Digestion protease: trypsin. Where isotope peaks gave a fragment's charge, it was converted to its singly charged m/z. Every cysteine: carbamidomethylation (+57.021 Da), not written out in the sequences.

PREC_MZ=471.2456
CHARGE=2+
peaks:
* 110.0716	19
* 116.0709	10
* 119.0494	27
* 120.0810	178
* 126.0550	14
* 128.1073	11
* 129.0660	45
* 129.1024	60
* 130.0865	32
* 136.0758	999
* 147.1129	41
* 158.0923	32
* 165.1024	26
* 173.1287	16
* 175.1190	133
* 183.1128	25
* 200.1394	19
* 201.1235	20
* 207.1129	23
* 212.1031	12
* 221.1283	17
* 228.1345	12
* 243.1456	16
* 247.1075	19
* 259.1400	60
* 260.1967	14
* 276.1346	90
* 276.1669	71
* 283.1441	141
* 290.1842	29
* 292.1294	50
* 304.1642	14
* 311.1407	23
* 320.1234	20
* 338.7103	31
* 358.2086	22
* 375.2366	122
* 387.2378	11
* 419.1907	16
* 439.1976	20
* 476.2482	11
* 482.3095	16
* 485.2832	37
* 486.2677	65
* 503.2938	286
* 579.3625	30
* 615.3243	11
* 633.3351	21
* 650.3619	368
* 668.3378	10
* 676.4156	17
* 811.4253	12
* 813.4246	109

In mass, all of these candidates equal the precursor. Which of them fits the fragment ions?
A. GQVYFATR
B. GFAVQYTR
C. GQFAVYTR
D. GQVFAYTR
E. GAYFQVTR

Pick E, GAYFQVTR. Count the b and y ions that match: 2 for A, 3 for B, 2 for C, 2 for D and 9 for E.

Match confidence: very high, 99%
Labelled peaks:
  136.0758 imm(Y)
  650.3619 y5
  503.2938 y4
  120.0810 imm(F)
  283.1441 int. YF-CO
  175.1190 y1
  375.2366 y3
  813.4246 y6
  276.1346 int. FQ
  276.1669 y2
  486.2677 y4-NH3
  259.1400 y2-NH3
  292.1294 b3
  129.0660 b2
  485.2832 y4-H2O
  158.0923 y1-NH3
  183.1128 int. VT-H2O
  311.1407 int. YF
  358.2086 y3-NH3
  633.3351 y5-NH3
  201.1235 int. VT
  439.1976 b4
  200.1394 int. QV-CO
  243.1456 y4-H2O²⁺
  173.1287 int. VT-CO
  228.1345 int. QV
  476.2482 int. FQVT